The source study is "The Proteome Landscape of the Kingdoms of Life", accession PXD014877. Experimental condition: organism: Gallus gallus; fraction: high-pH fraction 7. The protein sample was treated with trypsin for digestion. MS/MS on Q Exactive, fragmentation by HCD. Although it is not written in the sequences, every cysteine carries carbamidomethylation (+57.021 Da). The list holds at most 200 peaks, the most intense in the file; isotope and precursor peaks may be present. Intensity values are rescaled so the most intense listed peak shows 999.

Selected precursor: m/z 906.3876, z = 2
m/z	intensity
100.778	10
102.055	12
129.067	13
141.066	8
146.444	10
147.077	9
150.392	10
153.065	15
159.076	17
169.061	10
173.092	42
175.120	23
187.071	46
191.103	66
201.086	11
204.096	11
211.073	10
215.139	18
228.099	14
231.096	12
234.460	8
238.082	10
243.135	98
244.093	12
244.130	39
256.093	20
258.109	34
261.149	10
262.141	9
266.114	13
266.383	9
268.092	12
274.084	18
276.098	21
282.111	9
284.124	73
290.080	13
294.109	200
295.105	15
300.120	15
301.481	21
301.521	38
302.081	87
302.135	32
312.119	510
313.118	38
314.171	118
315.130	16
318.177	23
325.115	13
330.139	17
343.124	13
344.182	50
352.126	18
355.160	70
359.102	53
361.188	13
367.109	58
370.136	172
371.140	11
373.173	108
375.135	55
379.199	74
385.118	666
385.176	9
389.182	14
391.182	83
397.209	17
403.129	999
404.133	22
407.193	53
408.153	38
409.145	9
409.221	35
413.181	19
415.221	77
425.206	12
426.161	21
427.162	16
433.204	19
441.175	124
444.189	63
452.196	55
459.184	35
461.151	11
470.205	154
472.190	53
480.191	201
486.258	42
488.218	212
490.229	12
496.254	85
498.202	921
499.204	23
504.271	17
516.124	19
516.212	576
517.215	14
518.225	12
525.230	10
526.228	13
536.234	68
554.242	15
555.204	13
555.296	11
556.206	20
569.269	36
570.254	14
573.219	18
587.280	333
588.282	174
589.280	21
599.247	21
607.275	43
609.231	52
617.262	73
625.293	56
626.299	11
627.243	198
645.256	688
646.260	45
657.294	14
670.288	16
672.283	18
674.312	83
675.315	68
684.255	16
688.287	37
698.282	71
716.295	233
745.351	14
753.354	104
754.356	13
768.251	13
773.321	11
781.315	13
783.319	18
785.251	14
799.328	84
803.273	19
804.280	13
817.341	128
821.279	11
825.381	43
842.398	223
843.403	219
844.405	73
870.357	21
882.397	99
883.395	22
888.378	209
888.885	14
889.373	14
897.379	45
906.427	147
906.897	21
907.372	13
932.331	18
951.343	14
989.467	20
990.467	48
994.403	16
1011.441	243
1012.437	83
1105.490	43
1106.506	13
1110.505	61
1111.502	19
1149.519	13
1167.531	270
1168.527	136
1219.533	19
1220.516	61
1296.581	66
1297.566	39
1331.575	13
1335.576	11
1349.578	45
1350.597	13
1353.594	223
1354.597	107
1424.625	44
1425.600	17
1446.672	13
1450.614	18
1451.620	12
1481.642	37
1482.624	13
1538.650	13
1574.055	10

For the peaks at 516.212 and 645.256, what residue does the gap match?
It works out to 129.044, which fits glutamate (E) (residue mass 129.043).

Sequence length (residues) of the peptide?
18 amino acid residues.

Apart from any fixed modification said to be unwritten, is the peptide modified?
No reportable modification.

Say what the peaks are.
y_1 +R 175.120 | y_3 +SF 409.221 | y_4 +S 496.254 | y_5 +E 625.293 | y_6 +Q 753.354 | y_7 +E 882.397 | y_8 +E 1011.441 | y_9 +V 1110.505 | y_10 +G 1167.531 | y_11 +E 1296.581 | y_12 +G 1353.594 | y_13 +A 1424.625 | y_14 +G 1481.642 | y_15 +G 1538.650 | b_2 +EG 187.071 | b_6 459.184 | b_7 +G 516.212 | b_8 +E 645.256 | y_5-H2O 607.275 | y_8-NH3 994.403 | y_10-H2O 1149.519 | y_12-H2O 1335.576 | b_2-H2O 169.061 | b_3-H2O 256.093 | b_4-H2O 313.118 | b_5-H2O 370.136 | b_6-H2O 441.175 | b_7-H2O 498.202 | b_8-H2O 627.243 | b_9-H2O 684.255 | b_10-H2O 783.319 | a_1 102.055 | a_2 159.076 | p-H2O++ 897.379 | int GEG 244.093 | int AGE 258.109 | int GAGE 315.130 | b_5-H2O iso1 371.140 | b_7-H2O iso1 499.204 | b_7 iso1 517.215 | y_5 iso1 626.299 | b_8 iso1 646.260 | y_6 iso1 754.356 | y_7 iso1 883.395 | y_8 iso1 1012.437 | y_9 iso1 1111.502 | y_10 iso1 1168.527 | y_12 iso1 1354.597

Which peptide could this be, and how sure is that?
EGSGGAGEGVEEQESSFR
Confidence: 99%
Other contenders: none found

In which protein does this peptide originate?
A-kinase anchoring protein 8 (AKAP8, A0A8V0XM32, Gallus gallus), residues 139 to 156.

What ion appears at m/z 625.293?
The ion y_5 accounts for m/z 625.293: the last 5 residues (ESSFR), charge 1+.